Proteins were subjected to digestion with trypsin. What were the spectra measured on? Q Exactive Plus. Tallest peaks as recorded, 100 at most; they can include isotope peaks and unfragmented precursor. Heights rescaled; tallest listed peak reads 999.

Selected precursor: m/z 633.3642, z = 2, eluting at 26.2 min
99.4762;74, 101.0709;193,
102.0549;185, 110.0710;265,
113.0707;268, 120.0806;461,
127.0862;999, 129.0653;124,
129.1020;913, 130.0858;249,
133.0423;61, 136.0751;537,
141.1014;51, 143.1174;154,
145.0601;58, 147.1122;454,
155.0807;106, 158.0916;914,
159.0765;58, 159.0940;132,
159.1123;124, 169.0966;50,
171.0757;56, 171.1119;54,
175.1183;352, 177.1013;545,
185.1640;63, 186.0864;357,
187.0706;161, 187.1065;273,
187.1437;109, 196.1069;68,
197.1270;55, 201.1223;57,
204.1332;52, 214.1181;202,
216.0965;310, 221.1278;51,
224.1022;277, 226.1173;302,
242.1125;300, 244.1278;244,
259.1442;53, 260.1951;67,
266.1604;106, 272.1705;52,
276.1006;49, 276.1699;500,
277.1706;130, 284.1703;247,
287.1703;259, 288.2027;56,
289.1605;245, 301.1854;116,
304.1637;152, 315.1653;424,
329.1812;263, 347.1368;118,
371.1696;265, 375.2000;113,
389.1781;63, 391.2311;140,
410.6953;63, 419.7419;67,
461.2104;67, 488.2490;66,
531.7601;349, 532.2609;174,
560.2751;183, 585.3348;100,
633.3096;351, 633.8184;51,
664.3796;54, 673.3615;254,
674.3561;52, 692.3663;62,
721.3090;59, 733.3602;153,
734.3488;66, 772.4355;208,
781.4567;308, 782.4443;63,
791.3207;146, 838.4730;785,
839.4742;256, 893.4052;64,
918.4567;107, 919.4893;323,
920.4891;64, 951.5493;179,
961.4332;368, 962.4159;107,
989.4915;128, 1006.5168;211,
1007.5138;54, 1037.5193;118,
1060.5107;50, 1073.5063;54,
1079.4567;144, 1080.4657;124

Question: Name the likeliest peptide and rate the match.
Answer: VSGAIGPVTSLHK (very strong, 99%)

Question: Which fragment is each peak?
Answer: 110.0710 (H immonium), 129.1020 (y1-H2O), 130.0858 (y1-NH3), 147.1122 (y1), 159.1123 (a2), 169.0966 (b2-H2O), 187.1065 (b2), 216.0965 (int(SGA)), 226.1173 (b3-H2O), 244.1278 (b3), 266.1604 (y2-H2O), 284.1703 (y2), 287.1703 (a4), 315.1653 (b4), 329.1812 (int(SGAI)), 391.2311 (y7++), 419.7419 (y8++), 585.3348 (y5), 781.4567 (y7), 782.4443 (b9), 838.4730 (y8), 839.4742 (y8 isotope), 951.5493 (y9)

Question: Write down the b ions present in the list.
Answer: b2, b3, b4 and b9.

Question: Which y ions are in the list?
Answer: y1, y2, y5, y7, y8 and y9.

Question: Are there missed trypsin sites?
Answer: None.